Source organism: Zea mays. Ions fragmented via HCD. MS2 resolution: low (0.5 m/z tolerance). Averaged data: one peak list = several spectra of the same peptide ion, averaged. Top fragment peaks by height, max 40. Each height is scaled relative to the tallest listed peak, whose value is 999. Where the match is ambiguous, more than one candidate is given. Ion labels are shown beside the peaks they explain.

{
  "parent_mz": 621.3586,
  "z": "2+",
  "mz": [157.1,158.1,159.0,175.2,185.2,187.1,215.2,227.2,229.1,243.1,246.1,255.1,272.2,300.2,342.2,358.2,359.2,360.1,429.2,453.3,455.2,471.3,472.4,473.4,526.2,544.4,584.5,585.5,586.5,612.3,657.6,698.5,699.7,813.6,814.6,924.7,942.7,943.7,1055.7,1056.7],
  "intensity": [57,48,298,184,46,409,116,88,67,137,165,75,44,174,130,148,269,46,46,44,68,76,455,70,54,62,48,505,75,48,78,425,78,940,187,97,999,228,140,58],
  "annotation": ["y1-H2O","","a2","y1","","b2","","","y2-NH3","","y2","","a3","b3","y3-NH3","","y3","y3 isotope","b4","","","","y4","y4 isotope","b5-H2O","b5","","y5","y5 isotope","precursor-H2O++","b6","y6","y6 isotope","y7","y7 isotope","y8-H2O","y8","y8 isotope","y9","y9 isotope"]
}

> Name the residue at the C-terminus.
Arginine, R.

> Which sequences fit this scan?
#1 DALEDLLILAR: 99%

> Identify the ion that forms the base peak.
It is y8 at m/z 942.7: the last 8 residues (EDLLILAR), charge 1+.